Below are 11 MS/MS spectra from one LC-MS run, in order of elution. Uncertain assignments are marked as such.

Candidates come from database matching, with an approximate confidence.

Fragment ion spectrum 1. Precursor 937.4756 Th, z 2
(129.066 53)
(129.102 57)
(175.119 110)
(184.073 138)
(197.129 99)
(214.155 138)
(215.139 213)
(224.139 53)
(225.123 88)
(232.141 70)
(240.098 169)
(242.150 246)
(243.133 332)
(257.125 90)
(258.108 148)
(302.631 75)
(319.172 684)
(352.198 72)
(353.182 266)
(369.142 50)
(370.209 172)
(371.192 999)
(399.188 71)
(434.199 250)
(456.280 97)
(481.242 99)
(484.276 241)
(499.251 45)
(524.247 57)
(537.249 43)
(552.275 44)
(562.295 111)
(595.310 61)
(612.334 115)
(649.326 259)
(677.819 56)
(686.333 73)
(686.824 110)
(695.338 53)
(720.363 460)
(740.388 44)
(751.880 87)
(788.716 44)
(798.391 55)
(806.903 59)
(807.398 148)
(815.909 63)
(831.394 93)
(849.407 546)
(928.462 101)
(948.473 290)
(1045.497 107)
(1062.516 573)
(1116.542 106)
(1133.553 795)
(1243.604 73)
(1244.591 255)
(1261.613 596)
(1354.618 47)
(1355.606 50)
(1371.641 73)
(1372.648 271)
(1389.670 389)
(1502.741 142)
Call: LEQLQQANVEASKDSGR picked at isotope +1
P(correct): 0.99
Peak assignments:
175.119  y1
232.141  y2
319.172  y3
434.199  y4
562.295  y5
649.326  y6
720.363  y7
849.407  y8
948.473  y9
1062.516  y10
1133.553  y11
1261.613  y12
1389.670  y13
695.338  y13^2+
1502.741  y14
751.880  y14^2+
815.909  y15^2+
243.133  b2
371.192  b3
484.276  b4
612.334  b5
740.388  b6
831.394  y8-H2O
1045.497  y10-NH3
1243.604  y12-H2O
1244.591  y12-NH3
1372.648  y13-NH3
686.333  y13-H2O^2+
686.824  y13-NH3^2+
806.903  y15-H2O^2+
807.398  y15-NH3^2+
225.123  b2-H2O
353.182  b3-H2O
595.310  b5-NH3
215.139  a2
456.280  a4
928.462  prec-NH3^2+
214.155  QL-CO internal
240.098  EQ-H2O internal
242.150  QL internal
257.125  QQ internal
258.108  EQ internal
370.209  QLQ internal
499.251  EQLQ internal

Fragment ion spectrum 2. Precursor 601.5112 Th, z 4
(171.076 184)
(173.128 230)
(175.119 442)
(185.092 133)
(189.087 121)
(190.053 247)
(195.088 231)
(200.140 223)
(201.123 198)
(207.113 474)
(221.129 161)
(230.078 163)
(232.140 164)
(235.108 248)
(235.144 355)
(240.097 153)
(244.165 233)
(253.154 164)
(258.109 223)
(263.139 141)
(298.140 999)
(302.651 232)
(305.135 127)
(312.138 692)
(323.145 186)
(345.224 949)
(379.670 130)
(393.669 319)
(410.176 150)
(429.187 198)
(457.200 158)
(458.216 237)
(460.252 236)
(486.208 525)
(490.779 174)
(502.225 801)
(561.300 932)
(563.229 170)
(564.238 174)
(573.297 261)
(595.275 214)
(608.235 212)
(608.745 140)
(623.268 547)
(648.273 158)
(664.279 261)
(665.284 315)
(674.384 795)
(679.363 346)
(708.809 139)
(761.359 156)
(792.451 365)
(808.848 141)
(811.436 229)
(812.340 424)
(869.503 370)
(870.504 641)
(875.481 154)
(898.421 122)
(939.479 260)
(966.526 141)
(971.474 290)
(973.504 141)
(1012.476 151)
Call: HGQYHYAENDSEC(cam)HLTDLGR picked at isotope +1
P(correct): 0.99
Peak assignments:
175.119  y1
232.140  y2
345.224  y3
460.252  y4
561.300  y5
674.384  y6
811.436  y7
971.474  y8
708.809  y12^2+
808.848  y14^2+
195.088  b2
323.145  b3
486.208  b4
623.268  b5
312.138  b5^2+
393.669  b6^2+
429.187  b7^2+
305.135  b3-H2O
458.216  a4
595.275  a5

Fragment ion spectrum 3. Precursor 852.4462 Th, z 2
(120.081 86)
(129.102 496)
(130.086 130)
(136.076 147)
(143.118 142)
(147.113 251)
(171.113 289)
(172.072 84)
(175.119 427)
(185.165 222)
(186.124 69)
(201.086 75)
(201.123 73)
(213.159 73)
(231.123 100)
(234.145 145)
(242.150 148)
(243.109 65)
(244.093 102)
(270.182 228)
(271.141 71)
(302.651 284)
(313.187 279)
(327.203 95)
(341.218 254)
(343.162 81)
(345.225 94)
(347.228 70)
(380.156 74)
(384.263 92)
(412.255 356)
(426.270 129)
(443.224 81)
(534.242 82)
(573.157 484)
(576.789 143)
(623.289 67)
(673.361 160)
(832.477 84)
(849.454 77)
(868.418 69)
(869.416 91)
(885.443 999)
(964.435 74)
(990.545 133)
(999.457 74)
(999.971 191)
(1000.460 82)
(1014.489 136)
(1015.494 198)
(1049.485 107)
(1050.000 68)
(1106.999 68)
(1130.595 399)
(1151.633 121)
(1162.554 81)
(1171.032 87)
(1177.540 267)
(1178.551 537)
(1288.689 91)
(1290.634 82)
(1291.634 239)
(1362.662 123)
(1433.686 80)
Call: AVVAAIYEPPQEATSR picked at isotope +2
P(correct): 0.99
Peak assignments:
175.119  y1
885.443  y8
443.224  y8^2+
1014.489  y9
1177.540  y10
1290.634  y11
171.113  b2
270.182  b3
341.218  b4
412.255  b5
868.418  y8-NH3
143.118  a2
384.263  a5
242.150  VAA internal
136.076  immonium Y
869.416  y8-NH3 iso1
1015.494  y9 iso1
1178.551  y10 iso1
1291.634  y11 iso1

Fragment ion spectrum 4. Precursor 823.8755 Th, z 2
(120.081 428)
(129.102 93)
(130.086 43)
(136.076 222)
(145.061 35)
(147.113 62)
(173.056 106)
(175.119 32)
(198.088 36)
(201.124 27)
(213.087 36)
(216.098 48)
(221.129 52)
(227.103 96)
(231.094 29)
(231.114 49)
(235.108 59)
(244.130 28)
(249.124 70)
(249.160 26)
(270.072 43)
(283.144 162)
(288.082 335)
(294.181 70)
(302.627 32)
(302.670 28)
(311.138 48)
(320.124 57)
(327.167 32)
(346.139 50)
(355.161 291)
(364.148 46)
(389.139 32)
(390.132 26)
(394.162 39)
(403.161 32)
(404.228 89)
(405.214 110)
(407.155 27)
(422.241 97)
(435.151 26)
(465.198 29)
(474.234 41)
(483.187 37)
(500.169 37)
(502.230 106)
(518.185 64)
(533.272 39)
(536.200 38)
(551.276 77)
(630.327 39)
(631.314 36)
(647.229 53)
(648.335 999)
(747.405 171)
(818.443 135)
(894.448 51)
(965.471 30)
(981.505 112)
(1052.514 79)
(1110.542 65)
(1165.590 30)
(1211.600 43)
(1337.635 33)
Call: DGDFTEYAVPEQFK picked at isotope +1
P(correct): 0.99
Peak assignments:
147.113  y1
294.181  y2
422.241  y3
648.335  y5
747.405  y6
818.443  y7
981.505  y8
1110.542  y9
1211.600  y10
173.056  b2
288.082  b3
435.151  b4
536.200  b5
129.102  y1-H2O
130.086  y1-NH3
404.228  y3-H2O
405.214  y3-NH3
533.272  y4-H2O
630.327  y5-H2O
631.314  y5-NH3
270.072  b3-H2O
518.185  b5-H2O
647.229  b6-H2O
145.061  a2
407.155  a4
221.129  FT-CO internal
227.103  PE internal
231.114  FT-H2O internal
235.108  YA internal
249.124  FT internal
320.124  GDF internal
346.139  DFT-H2O internal
355.161  PEQ internal
364.148  DFT internal
394.162  TEY internal
465.198  TEYA internal
502.230  PEQF internal
120.081  immonium F
136.076  immonium Y

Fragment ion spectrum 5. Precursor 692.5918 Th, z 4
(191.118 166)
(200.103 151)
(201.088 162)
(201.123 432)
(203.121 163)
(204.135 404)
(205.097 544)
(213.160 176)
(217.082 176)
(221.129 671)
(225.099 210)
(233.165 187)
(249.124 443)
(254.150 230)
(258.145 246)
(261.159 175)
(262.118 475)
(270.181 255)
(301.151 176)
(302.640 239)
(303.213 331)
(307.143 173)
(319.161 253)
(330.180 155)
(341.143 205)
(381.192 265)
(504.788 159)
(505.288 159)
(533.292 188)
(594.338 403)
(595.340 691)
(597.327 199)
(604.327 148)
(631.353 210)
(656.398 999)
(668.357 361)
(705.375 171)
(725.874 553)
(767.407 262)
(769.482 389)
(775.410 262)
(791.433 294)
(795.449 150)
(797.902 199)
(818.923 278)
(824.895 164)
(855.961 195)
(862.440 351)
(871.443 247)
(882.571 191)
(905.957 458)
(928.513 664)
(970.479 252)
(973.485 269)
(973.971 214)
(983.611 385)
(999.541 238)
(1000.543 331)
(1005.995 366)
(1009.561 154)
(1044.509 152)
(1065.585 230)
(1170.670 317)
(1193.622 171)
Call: GFGFVTFAESSSVDAAQAARPHTIDGK picked at isotope +1
P(correct): 0.99
Peak assignments:
204.135  y2
319.161  y3
533.292  y5
767.407  y7
1065.585  y10
597.327  y11^2+
668.357  y13^2+
725.874  y14^2+
775.410  y15^2+
818.923  y16^2+
862.440  y17^2+
905.957  y18^2+
970.479  y19^2+
1005.995  y20^2+
205.097  b2
262.118  b3
301.151  y3-H2O
258.145  y5-H2O^2+

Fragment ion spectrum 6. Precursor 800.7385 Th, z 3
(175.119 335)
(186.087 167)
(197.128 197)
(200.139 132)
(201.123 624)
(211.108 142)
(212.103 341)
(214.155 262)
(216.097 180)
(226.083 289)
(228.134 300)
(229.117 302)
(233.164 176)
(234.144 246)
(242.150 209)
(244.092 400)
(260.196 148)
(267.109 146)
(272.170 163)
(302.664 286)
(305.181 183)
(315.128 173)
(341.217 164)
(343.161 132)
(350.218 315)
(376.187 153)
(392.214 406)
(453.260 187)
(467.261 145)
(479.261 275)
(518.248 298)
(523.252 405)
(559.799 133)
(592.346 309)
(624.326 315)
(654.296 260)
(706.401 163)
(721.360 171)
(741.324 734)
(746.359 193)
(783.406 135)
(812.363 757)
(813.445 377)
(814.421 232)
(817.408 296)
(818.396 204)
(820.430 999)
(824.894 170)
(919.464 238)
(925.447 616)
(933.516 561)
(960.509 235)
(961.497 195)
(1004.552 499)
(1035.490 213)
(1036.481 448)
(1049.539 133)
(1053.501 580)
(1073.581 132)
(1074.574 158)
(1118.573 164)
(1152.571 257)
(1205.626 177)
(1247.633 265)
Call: VLHELGGNIANEVQLASMMSASK picked at isotope +1
P(correct): 0.99
Peak assignments:
234.144  y2
305.181  y3
392.214  y4
523.252  y5
654.296  y6
741.324  y7
812.363  y8
925.447  y9
1053.501  y10
1152.571  y11
350.218  b3
479.261  b4
592.346  b5
820.430  b8
933.516  b9
467.261  b9^2+
1004.552  b10
559.799  b11^2+
1247.633  b12
624.326  b12^2+
1035.490  y10-H2O
1036.481  y10-NH3
518.248  y10-H2O^2+
186.087  AN internal
200.139  NI-CO internal
201.123  EV-CO internal
211.108  EV-H2O internal
214.155  QL-CO internal
216.097  NE-CO internal
226.083  NE-H2O internal
228.134  NI internal
229.117  EV internal
242.150  QL internal
244.092  NE internal
267.109  HE internal
315.128  ANE internal
341.217  VQL internal
343.161  NEV internal

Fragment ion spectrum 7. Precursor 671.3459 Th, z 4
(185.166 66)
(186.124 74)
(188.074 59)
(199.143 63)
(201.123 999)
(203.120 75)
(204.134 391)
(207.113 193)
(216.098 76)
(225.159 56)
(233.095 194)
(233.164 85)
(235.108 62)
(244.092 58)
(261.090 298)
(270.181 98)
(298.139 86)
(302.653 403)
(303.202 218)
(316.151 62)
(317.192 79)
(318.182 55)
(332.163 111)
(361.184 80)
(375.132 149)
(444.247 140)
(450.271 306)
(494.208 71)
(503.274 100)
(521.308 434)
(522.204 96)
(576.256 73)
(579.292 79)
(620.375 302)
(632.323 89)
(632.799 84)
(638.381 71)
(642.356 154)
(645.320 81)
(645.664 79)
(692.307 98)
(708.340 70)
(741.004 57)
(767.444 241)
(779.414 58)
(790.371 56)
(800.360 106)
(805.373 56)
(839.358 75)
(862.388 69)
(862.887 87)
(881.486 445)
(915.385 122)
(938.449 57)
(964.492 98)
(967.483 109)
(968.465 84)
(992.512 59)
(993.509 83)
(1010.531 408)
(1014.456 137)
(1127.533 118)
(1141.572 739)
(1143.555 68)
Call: VAVVTDYPSQLMHYLGQHPEIQR picked at isotope +1
P(correct): 0.60
Peak assignments:
642.356  y5
779.414  y6
964.492  y8
967.483  y16^2+
645.320  y16^3+
270.181  b3

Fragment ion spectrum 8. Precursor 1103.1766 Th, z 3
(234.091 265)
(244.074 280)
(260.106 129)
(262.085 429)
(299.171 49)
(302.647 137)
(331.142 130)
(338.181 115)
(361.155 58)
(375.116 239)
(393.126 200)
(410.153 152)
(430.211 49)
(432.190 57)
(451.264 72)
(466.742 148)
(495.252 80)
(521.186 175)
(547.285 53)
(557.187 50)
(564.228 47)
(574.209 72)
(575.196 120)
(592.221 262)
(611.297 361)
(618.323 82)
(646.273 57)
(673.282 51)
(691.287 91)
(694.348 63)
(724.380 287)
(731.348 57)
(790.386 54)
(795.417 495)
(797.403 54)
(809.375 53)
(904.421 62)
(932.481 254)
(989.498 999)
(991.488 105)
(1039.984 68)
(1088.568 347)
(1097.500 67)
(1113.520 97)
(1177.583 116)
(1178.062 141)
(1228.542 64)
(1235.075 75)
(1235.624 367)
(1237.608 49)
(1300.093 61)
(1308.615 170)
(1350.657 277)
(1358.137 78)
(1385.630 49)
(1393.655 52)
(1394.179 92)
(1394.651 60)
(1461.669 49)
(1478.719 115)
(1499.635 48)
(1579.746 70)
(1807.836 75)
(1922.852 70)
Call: C(cam)TMQAVFDKFGVDNNTQDFVGHAIC(cam)LYR picked at isotope +1
P(correct): 0.99
Peak assignments:
338.181  y2
451.264  y3
611.297  y4
724.380  y5
795.417  y6
932.481  y7
466.742  y7^2+
989.498  y8
495.252  y8^2+
1088.568  y9
1235.624  y10
618.323  y10^2+
1350.657  y11
1478.719  y12
1579.746  y13
790.386  y13^2+
1807.836  y15
904.421  y15^2+
1922.852  y16
1039.984  y18^2+
1113.520  y19^2+
1177.583  y20^2+
1235.075  y21^2+
1308.615  y22^2+
1358.137  y23^2+
1393.655  y24^2+
262.085  b2
393.126  b3
521.186  b4
592.221  b5
691.287  b6
1228.542  b10
1461.669  y12-NH3
731.348  y12-NH3^2+
1300.093  y22-NH3^2+
244.074  b2-H2O
375.116  b3-H2O
574.209  b5-H2O
575.196  b5-NH3
673.282  b6-H2O
234.091  a2
564.228  a5
260.106  MQ internal
299.171  QAV internal
331.142  MQA internal
361.155  TMQ internal
430.211  MQAV internal
432.190  TMQA internal

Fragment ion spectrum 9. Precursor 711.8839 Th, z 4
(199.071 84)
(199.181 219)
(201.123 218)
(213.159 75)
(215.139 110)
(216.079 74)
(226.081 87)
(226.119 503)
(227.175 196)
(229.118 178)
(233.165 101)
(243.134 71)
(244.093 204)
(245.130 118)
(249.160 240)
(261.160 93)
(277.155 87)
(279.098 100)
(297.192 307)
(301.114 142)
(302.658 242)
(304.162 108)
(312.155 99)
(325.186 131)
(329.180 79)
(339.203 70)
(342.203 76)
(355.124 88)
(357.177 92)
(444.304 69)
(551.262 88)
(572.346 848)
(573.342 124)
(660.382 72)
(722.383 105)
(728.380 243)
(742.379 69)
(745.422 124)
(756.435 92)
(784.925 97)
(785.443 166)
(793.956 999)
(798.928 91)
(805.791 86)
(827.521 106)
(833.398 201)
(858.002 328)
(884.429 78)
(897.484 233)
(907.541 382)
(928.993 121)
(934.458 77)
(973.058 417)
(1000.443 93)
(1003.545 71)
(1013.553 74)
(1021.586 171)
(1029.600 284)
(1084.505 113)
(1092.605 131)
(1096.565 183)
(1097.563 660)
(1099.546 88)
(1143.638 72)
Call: DANEGADIIMVKPGITYLDVIANVRR picked at isotope +1
P(correct): 0.90
Peak assignments:
827.521  y7
660.382  y11^2+
745.422  y13^2+
793.956  y14^2+
858.002  y15^2+
572.346  y15^3+
907.541  y16^2+
973.058  y17^2+
1029.600  y18^2+
301.114  b3
785.443  y14-NH3^2+
244.093  GAD internal
342.203  DII internal
357.177  GADI internal

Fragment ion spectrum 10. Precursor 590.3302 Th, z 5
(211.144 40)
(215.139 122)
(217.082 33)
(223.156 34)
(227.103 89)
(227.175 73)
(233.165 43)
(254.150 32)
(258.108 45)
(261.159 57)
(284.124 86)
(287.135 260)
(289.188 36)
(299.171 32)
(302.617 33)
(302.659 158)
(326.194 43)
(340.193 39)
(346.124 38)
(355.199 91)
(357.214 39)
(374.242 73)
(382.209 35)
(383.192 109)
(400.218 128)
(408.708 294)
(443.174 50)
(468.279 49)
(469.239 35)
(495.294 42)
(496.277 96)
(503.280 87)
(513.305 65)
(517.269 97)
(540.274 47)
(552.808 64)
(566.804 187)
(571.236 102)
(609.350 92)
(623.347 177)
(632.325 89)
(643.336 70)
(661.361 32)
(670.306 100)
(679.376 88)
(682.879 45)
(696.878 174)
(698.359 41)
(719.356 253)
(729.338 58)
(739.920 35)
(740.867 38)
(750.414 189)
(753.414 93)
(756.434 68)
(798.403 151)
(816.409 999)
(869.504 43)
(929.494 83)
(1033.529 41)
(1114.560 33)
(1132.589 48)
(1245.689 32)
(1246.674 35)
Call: APGGKEPLPEGVLFLLLTGQIPSEEQVK picked at isotope +1
P(correct): 0.99
Peak assignments:
374.242  y3
503.280  y4
632.325  y5
719.356  y6
816.409  y7
408.708  y7^2+
929.494  y8
540.274  b6
750.414  b8
1033.529  b11
517.269  b11^2+
1132.589  b12
566.804  b12^2+
1245.689  b13
623.347  b13^2+
696.878  b14^2+
753.414  b15^2+
357.214  y3-NH3
798.403  y7-H2O
211.144  PL internal
215.139  LT internal
217.082  SE internal
227.103  EP internal
227.175  LL internal
233.165  LF-CO internal
258.108  EQ internal
261.159  LF internal
284.124  PEG internal
287.135  TGQ internal
299.171  GQI internal
346.124  SEE internal
355.199  KEP internal
383.192  PEGV internal
400.218  LTGQ internal
443.174  PSEE internal
468.279  KEPL internal
469.239  PGGKE internal
496.277  PEGVL internal
571.236  PSEEQ internal
670.306  PSEEQV internal

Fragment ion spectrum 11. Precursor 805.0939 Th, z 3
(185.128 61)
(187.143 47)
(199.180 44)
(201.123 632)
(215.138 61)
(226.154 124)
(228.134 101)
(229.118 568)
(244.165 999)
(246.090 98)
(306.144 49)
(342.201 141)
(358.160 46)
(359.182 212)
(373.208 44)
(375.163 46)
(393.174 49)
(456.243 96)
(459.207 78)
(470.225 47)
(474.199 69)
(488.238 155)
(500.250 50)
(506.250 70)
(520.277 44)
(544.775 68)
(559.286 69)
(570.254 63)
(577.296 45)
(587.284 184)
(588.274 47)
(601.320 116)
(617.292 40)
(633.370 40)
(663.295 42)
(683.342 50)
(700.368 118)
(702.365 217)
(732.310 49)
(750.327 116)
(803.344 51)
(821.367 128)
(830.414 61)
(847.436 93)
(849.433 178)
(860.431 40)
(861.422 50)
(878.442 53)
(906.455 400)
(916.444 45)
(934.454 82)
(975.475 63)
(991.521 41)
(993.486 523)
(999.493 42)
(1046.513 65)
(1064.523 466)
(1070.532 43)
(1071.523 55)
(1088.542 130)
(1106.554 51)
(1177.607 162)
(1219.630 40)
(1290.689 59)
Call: DLINM(ox)LFSTALLASGFTLEDPK picked at isotope +1
P(correct): 0.90
Peak assignments:
244.165  y2
488.238  y4
601.320  y5
702.365  y6
849.433  y7
906.455  y8
993.486  y9
1064.523  y10
1177.607  y11
1290.689  y12
229.118  b2
342.201  b3
456.243  b4
226.154  y2-H2O
470.225  y4-H2O
975.475  y9-H2O
1046.513  y10-H2O
201.123  a2
185.128  AL internal
187.143  TL-CO internal
215.138  TL internal
228.134  IN internal
306.144  GFT internal
358.160  LED internal
373.208  STAL internal
393.174  SGFT internal
459.207  TLED internal

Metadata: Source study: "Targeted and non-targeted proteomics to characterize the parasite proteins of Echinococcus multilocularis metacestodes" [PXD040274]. organism=Echinococcus multilocularis. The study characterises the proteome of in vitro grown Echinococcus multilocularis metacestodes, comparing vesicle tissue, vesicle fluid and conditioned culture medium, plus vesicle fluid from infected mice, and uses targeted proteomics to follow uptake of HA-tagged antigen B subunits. The sample: material: metacestode vesicle tissue; method: nanoLC C18, Q Exactive, data-dependent label-free. For digestion, trypsin was used. Which fragmentation method? HCD.